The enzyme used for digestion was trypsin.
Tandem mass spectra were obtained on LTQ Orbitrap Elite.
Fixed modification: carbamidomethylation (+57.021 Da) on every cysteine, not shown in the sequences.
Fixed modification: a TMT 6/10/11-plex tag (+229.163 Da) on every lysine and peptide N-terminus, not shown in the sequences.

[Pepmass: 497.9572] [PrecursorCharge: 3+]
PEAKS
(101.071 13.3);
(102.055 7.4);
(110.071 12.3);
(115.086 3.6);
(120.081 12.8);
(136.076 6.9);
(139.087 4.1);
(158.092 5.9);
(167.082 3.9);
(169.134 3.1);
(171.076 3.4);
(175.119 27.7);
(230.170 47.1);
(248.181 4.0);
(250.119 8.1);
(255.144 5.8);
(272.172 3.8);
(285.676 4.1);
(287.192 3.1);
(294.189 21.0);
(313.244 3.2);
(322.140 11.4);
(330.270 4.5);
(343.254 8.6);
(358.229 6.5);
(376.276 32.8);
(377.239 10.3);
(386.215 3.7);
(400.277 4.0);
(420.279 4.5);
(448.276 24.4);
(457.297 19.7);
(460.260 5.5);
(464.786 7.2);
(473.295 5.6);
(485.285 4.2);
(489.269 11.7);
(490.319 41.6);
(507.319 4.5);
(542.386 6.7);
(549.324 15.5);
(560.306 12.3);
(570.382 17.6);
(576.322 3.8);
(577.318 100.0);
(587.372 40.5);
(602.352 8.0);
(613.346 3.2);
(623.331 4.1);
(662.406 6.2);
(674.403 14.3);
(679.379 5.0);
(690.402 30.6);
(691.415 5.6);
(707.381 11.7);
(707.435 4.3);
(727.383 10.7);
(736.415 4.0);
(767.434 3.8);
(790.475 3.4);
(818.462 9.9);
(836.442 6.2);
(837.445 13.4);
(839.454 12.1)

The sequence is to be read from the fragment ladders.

The precursor sits at m/z 497.9572 with charge 3+, so the neutral mass is 1490.850 Da.

The y ladder begins at 19.018 (water plus a proton) and is read from the C-terminus:
y1 376.276: +357.258 = K(+229.16)
y2 490.319: +114.043 = N
y3 587.372: +97.053 = P
y4 674.403: +87.031 = S
From the last y ion up to MH+: 817.45 = unidentified residues

Take a proton (1.007) as the start and read the b series from the N-terminus:
b1 377.239: +376.232 = F with the terminal +229.16
b2 448.276: +71.037 = A
b3 577.318: +129.042 = E
b4 690.402: +113.084 = L/I
b5 818.462: +128.060 = Q

Match: FAELQSPNK, calculated mass 1490.850 Da. The mass differences alone cannot distinguish L from I.

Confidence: 99%
Peak identities: 376.276 y1 +K, 490.319 y2 +N, 587.372 y3 +P, 294.189 y3^2, 674.403 y4 +S, 377.239 b1 +F, 448.276 b2 +A, 577.318 b3 +E, 690.402 b4 +L, 818.462 b5 +Q, 473.295 y2-NH3, 285.676 y3-NH3^2, 420.279 a2, 549.324 a3, 662.406 a4, 101.071 imm. Q, 102.055 imm. E, 120.081 imm. F, 230.170 tag ion